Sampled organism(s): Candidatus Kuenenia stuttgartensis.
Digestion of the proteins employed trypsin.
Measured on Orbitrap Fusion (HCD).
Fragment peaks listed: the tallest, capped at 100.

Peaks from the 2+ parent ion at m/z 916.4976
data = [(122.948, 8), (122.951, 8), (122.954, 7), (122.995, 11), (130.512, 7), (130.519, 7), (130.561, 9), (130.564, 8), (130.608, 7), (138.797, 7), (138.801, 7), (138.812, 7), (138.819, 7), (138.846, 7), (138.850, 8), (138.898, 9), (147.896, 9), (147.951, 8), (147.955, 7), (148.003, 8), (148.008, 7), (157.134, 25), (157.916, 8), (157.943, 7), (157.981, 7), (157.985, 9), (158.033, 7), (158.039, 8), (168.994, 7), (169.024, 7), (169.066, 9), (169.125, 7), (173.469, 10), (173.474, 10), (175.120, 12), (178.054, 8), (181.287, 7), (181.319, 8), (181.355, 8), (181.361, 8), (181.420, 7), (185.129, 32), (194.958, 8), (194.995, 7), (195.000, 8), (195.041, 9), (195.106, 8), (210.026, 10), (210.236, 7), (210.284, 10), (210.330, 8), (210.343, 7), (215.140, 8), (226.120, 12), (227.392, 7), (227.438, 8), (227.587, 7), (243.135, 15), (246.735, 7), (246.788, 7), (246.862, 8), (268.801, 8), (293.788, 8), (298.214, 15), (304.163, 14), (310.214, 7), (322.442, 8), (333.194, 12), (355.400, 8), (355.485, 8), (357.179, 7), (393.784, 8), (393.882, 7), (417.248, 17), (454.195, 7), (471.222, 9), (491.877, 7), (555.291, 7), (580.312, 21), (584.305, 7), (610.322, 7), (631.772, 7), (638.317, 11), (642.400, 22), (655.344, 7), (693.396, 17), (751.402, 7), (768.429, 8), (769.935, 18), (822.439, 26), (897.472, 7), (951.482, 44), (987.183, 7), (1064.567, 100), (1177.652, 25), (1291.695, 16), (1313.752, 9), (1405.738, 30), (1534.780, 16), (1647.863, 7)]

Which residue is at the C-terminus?
Arginine (R).

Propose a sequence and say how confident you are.
AILENNILEELYIER (0.99)

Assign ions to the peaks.
y1 175.120 | y2 304.163 | y3 417.248 | y4 580.312 | y5 693.396 | y6 822.439 | y7 951.482 | y8 1064.567 | y9 1177.652 | y10 1291.695 | y11 1405.738 | y12 1534.780 | y13 1647.863 | b2 185.129 | b3 298.214 | b6 655.344 | b7 768.429 | b6-NH3 638.317 | b7-NH3 751.402 | a2 157.134 | internal-LE-CO 215.140 | internal-LE 243.135 | internal-LEN 357.179 | internal-LENN 471.222

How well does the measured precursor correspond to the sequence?
Computed m/z 916.4936, giving +4.3 ppm error.

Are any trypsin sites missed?
Missed sites: 0.